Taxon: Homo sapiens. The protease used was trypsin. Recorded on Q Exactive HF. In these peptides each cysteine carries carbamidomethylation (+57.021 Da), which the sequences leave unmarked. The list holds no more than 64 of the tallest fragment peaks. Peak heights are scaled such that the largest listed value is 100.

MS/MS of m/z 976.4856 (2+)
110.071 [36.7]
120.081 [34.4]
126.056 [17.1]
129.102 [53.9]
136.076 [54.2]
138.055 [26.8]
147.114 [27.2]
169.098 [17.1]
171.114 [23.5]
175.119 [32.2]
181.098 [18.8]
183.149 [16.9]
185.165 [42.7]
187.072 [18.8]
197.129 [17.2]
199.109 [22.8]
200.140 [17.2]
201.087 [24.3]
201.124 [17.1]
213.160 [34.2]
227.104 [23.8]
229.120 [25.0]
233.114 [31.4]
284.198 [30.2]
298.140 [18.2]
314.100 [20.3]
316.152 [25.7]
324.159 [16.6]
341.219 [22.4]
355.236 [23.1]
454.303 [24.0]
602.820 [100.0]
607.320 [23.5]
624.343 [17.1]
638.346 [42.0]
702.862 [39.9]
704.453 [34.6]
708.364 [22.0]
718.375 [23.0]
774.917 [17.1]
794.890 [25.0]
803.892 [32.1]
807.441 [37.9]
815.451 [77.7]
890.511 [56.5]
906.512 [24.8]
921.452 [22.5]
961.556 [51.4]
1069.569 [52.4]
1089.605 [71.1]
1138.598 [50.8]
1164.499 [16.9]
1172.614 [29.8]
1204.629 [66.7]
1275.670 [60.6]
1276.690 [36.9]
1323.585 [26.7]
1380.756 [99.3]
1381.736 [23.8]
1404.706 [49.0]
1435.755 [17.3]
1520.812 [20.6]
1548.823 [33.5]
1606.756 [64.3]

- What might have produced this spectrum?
  LGIAVIHGEAQDAESDLVD 99%

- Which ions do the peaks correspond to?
  110.071  immonium H
171.114  b2
233.114  y2
284.198  b3
298.140  int(SDL-H2O)
316.152  int(SDL)
341.219  int(GIAV)
355.236  b4
454.303  b5
602.820  b12++
638.346  b13++
702.862  b14++
704.453  b7
794.890  b16-H2O++
803.892  b16++
890.511  b9
961.556  b10
1089.605  b11
1204.629  b12
1275.670  b13
1404.706  b14
1606.756  b16

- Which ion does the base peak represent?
  The ion b12++ gives the peak at m/z 602.820; it corresponds to the first 12 residues (LGIAVIHGEAQD), charge 2+.